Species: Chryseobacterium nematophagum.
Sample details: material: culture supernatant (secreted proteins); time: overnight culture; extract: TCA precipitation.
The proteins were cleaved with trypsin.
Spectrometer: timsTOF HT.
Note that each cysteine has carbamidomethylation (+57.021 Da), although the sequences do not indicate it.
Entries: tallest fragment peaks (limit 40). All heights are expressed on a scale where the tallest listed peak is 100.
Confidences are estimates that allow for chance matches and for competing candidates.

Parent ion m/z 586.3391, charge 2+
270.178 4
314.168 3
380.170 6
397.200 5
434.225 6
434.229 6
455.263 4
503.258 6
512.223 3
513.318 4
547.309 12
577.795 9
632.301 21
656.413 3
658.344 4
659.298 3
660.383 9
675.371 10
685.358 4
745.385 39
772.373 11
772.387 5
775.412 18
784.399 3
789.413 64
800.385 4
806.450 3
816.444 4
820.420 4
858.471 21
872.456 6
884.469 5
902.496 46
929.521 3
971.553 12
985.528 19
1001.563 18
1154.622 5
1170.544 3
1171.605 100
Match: GLVINQLSEAK (prob. 99%)
Theoretical neutral mass: 1170.6608 Da | Mass error: +2.4 ppm | Backbone bonds with an ion: 6 of 10 | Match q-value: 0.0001 | Protein: Phosphoenolpyruvate carboxykinase (ATP) (pckA, A0A3M7LHN1) | Protein positions: 100-110 | Taxon: Chryseobacterium nematophagum | Neutral mass: 1170.664 Da
What each peak is: 789.41 y7; 902.50 y8; 1001.56 y9; 547.31 y5; 675.37 y6; 434.23 y4; 772.39 y7-17; 658.34 y6-17; 270.18 b3; 455.26 VINQ internal